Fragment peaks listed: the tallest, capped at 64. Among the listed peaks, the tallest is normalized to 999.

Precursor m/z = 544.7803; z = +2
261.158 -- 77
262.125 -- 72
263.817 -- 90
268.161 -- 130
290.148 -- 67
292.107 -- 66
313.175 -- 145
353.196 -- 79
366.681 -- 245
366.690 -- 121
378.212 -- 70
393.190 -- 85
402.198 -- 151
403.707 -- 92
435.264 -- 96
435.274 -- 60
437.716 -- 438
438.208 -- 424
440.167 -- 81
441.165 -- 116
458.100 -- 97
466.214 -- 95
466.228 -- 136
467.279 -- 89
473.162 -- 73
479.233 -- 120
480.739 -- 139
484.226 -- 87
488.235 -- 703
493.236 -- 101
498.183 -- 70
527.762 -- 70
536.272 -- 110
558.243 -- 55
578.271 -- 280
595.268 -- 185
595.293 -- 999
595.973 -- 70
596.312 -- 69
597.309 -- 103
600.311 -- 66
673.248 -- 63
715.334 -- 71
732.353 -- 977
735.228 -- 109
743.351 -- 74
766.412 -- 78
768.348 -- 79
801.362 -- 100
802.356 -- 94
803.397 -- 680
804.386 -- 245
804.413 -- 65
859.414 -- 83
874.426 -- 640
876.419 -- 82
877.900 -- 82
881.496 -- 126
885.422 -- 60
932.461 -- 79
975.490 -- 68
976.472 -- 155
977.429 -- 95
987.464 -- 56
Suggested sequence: LTAAHC[+57.0215]FLR (very strong)
Modifications: carbamidomethylation on C6
Formula: C48H77N15O12S
Calculated mass: 1087.5597 Da
Intensity explained: 56%
Precursor neutral mass: 1087.546 Da
Termini: one end was not made by the enzyme
Residues the ladder does not order: L8-R9
Peaks accounted for:
ion	m/z
y3	435.264
y4	595.293
y5	732.353
y5^2	366.681
y6	803.397
y6^2	402.198
y7	874.426
y7^2	437.716
y8^2	488.235
b7	801.362
y4-NH3	578.271
y5-NH3	715.334
y8-H2O^2	479.233
b3-H2O	268.161
parent-NH3^2	536.272
int. FL	261.158
int. AAHC[+57.0215]	440.167
int. HC[+57.0215]FL	558.243

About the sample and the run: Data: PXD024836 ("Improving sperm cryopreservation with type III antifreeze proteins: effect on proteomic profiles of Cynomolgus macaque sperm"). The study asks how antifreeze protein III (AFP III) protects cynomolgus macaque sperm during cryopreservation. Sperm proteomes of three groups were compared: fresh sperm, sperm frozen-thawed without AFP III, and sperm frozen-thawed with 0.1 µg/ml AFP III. Experimental condition: organism: Macaca fascicularis; material: sperm. Digestion enzyme: trypsin. Note that the instrument was timsTOF Pro.